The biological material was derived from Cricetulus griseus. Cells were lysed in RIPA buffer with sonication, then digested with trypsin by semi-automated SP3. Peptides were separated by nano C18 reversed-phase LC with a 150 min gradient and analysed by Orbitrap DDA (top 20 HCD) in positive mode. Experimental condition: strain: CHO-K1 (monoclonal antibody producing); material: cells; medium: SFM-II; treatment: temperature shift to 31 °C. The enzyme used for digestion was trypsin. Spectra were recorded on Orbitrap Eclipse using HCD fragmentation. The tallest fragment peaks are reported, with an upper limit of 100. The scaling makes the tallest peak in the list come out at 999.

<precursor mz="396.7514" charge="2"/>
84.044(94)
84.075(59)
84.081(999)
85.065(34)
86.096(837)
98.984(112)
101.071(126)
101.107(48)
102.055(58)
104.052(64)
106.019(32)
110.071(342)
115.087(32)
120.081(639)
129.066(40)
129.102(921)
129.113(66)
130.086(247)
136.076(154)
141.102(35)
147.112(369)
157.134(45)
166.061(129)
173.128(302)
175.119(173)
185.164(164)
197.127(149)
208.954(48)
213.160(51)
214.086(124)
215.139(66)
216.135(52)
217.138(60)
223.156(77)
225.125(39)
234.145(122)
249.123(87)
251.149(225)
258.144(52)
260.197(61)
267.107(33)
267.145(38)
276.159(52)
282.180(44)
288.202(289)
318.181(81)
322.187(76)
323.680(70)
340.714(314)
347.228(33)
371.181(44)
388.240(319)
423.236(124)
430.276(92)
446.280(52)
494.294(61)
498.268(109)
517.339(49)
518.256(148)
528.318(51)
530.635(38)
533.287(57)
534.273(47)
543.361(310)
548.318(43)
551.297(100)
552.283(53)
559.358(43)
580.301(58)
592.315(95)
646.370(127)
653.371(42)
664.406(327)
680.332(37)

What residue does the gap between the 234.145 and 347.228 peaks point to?
gap=113.083; residue=leucine or isoleucine (L/I); residue mass=113.084

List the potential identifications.
1. KGLFLSK (95%)

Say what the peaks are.
K-NH3 immonium: 84.081
y1-H2O: 129.102
L/I immonium: 86.096
F immonium: 120.081
y1: 147.112
y6: 664.406
prec-NH3++: 388.240
y1-NH3: 130.086
y2: 234.145
internal GLF: 318.181
y4: 494.294
y2-H2O: 216.135
b4: 446.280
a1: 101.107
b3-NH3: 282.180
b5: 559.358
y3: 347.228

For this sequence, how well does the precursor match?
Theory gives m/z 396.7525; the error is then -2.9 ppm.

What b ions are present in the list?
b4 and b5.

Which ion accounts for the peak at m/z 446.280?
At m/z 446.280 the ion is b4, which denotes the first 4 residues (KGLF), charge 1+.

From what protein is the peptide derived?
Serpin B6 (LOC100760352, A0A8C2M7B0), residues 331 to 337; number of other genes with the same peptide: 1.